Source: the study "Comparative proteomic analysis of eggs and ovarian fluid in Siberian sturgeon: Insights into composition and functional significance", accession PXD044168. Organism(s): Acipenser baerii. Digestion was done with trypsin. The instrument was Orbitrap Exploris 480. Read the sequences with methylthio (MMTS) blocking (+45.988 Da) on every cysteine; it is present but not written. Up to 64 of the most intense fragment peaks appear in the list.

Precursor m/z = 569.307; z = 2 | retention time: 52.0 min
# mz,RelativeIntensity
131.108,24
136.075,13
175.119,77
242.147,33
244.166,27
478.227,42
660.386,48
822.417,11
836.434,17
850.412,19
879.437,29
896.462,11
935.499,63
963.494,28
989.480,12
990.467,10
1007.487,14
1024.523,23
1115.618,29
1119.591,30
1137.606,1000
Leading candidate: IQVDAVMALR plus a sodium ion in place of a proton (+21.982 Da), site not determined
Probability correct: 90%
Matched peaks:
175.119 → y(1)+ +R
660.386 → y(6)+
896.462 → y(8)+ +VD[+21.9819]
1024.523 → y(9)+ +Q
242.147 → b(2)+ +IQ
478.227 → b(4)+ +VD[+21.9819]
850.412 → b(8)+
963.494 → b(9)+ +L
879.437 → y(8)-NH3+
1007.487 → y(9)-NH3+
822.417 → a(8)+
935.499 → a(9)+
1137.606 → parent+